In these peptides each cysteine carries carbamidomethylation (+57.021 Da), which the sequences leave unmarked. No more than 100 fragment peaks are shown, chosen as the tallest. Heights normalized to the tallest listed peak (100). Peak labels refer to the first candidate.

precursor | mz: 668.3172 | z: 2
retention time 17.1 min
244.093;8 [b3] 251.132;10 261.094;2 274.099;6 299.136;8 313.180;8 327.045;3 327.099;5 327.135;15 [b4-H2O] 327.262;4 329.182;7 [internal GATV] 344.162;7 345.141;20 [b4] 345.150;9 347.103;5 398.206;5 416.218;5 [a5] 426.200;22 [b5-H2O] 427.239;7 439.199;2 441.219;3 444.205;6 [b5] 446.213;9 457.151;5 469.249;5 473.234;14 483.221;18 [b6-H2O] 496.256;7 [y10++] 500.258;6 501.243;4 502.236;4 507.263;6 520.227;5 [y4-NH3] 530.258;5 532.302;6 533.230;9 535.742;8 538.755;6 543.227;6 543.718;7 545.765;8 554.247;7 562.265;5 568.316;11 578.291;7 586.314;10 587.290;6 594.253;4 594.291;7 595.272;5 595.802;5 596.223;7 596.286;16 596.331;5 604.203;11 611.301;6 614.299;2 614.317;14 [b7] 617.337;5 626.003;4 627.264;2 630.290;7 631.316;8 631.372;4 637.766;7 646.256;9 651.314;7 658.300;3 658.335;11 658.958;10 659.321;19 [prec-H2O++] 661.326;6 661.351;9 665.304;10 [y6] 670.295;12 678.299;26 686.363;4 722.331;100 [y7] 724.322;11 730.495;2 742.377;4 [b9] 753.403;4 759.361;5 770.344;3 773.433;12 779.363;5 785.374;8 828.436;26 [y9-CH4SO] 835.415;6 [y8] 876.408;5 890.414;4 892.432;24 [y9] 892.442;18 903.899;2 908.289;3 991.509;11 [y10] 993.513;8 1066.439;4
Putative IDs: {"DGATVGIGAGQM[+15.9949]SR": "99%"}
Modified residues: oxidation on M12; Elemental formula: C52H90N18O21S; Calculated monoisotopic mass: 1334.6249 Da; Bond coverage: 7 of 13; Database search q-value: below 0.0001; Source protein: Bifunctional purine biosynthesis protein PurH (purH, Q57B71); Location: 439-452; Taxon: Brucella abortus; Measured neutral mass: 1334.620 Da; Residues whose order the peaks leave open: D1-A3, G10-R14

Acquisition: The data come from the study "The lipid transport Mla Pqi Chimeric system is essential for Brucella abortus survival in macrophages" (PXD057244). Organism(s): Brucella abortus. Protein cleavage by trypsin. Measured on timsTOF Pro.